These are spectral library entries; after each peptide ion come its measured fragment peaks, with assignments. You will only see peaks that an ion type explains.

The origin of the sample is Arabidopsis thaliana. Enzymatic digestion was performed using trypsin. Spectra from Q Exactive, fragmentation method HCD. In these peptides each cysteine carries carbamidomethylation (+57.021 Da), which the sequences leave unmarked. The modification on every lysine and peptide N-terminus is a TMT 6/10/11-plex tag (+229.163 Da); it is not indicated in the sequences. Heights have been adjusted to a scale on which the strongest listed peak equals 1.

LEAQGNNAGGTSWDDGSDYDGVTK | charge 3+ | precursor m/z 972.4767
136.0779 : 0.252 [immonium Y]
159.0945 : 0.454 [immonium W]
230.1741 : 0.664 [cleaved tag]
246.1296 : 0.178 [internal SW-28]
274.1239 : 0.181 [internal SW]
302.1238 : 0.114 [internal WD]
343.2626 : 0.189 [b1]
376.2821 : 0.479 [y1]
444.3107 : 0.141 [a2]
472.3041 : 0.292 [b2]
477.3323 : 1.000 [y2]
543.3462 : 0.308 [b3]
576.4045 : 0.150 [y3]
633.4238 : 0.775 [y4]
671.4045 : 0.402 [b4]
748.4546 : 0.346 [y5]
842.4673 : 0.181 [b6]
911.5206 : 0.224 [y6]
912.5189 : 0.226 [y6 iso1]
939.4838 : 0.292 [b7-17]
956.5199 : 0.247 [b7]
1026.5427 : 0.150 [y7]
1027.5569 : 0.354 [b8]
1084.5778 : 0.181 [b9]
1170.5896 : 0.166 [y9]
Estimated confidence: secure

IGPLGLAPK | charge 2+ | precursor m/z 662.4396
230.1689 : 1.000 [cleaved tag]
315.2571 : 0.145 [a1]
343.2537 : 0.151 [b1]
376.2737 : 0.319 [y1]
400.2733 : 0.090 [b2]
473.3264 : 0.455 [y2]
544.3633 : 0.079 [y3]
582.4218 : 0.022 [a4]
610.4083 : 0.035 [b4]
667.4318 : 0.057 [b5]
714.4684 : 0.029 [y5]
752.5103 : 0.022 [a6]
780.5133 : 0.048 [b6]
851.5509 : 0.034 [b7]
Estimated confidence: secure